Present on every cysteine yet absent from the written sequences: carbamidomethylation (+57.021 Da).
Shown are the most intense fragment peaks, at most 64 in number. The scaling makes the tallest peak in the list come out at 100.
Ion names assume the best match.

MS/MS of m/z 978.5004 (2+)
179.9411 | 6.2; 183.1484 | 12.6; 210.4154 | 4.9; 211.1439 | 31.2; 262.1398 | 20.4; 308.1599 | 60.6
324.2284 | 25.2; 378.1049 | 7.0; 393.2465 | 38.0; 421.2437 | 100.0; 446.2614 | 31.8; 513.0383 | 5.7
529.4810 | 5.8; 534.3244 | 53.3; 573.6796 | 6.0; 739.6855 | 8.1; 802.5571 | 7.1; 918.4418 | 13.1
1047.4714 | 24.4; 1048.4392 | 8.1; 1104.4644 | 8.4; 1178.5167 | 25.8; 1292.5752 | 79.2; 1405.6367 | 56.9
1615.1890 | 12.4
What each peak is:
y2+ +DK 262.14
y4+ +AL 446.26
y8+ 918.44
y9+ +E 1047.47
y10+ +M 1178.52
y11+ +N 1292.58
y12+ +L 1405.64
b3-NH3+ 308.16
b4-NH3+ 421.24
b5-NH3+ 534.32
internal PL-CO 183.15
internal PL 211.14
internal PLL 324.23
Candidates, best first:
#1 QVPLLLNMEEDEVALDK - very likely
Modifications: none | Chemical formula: C85H142N20O30S | Calculated mass: 1954.9921 Da | Precursor error: -3.0 ppm | Share of listed intensity explained: 82% | Cleavages seen: 7 of 16 | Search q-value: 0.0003 | Species: Sordaria macrospora | Observed mass: 1954.986 Da | Order not shown by the fragments: Q1-L5, E10-V13, A14-L15, D16-K17

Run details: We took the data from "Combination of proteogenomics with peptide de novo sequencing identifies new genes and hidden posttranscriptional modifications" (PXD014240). The biological material was derived from Sordaria macrospora. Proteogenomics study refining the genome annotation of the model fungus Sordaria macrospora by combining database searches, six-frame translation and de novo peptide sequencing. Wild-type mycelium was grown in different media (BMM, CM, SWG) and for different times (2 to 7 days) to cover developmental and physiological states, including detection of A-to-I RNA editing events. The sample: strain: R19027 (wild type); genotype: wild type; genome: PRJNA391581; material: mycelium; time: 7 days; medium: BMM liquid medium; method: trypsin digestion, pH 8. Proteolysis was carried out with trypsin.